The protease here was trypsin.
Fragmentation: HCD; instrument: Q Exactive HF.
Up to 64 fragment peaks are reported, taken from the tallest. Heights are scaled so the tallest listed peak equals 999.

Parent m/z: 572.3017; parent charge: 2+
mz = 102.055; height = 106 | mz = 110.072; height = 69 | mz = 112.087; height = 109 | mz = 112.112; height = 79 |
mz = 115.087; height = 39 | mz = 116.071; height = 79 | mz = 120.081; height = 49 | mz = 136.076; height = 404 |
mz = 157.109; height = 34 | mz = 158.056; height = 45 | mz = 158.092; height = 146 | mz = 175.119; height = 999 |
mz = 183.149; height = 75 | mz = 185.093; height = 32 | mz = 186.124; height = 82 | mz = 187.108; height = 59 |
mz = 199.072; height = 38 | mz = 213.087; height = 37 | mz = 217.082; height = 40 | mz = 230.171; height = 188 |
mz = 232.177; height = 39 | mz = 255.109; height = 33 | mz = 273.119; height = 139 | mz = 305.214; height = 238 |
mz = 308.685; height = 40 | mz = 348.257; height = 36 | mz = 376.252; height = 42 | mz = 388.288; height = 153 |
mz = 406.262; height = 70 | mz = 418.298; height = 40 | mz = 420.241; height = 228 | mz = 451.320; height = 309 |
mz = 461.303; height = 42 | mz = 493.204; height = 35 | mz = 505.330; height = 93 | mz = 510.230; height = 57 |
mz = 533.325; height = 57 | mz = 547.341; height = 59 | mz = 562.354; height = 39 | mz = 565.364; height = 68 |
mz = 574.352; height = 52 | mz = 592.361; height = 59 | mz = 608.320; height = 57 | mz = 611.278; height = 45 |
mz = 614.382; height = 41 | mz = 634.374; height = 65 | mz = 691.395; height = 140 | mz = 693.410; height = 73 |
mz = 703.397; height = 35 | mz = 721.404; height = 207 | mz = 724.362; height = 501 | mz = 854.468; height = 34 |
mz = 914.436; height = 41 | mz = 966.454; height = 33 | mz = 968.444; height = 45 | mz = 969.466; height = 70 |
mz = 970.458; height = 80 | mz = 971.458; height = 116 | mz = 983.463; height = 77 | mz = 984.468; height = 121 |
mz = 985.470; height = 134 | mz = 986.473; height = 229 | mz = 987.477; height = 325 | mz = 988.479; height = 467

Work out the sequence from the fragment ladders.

The precursor m/z of 572.3017 at charge 2+ translates to a neutral mass of 1142.589 Da.

Reading the y ions from the C-terminus, with water plus a proton (19.018) as the start:
y1 175.119: +156.101 = R
y(n) 510.230: +335.111 = a gap (residues unknown)
y(n) 611.278: +101.048 = T
y(n) 724.362: +113.084 = L/I
Delta mass, final y ion to intact peptide (MH+): 419.23 = D with the terminal +304.21

Series: b; read from: N-terminus; start: a proton (1.007):
b1 420.241: +419.234 = D with the terminal +304.21
b2 533.325: +113.084 = L/I
b3 634.374: +101.049 = T
b4 691.395: +57.021 = G
From the end of the b ladder to the whole peptide (MH+, less water): 434.19 = a gap (residues unknown)

The complement of y 175.119 lies 278.09 from b 691.395: a gap, perhaps D + Y, or F + M, or M + M(+15.99)

These steps get as far as [TMTpro]-DLTG<278.09>R, leaving the gaps open. L is written for L/I.

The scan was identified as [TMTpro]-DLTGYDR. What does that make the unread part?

278.09 Da is YD, whose residues add up to 278.090.
Whole peptide: calculated 1142.589 Da, measured 1142.589.

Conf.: 0.99
Peak identities: {"y1": 175.119, "y6": 724.362, "immonium Y": 136.076, "cleaved tag": 305.214, "b1": 420.241, "y1-17": 158.092, "b4": 691.395, "y2-17": 273.119, "immonium R-17": 112.087, "a2": 505.330, "b3": 634.374, "b2": 533.325, "y4": 510.230, "y5": 611.278, "y4-17": 493.204, "y1-18": 157.109}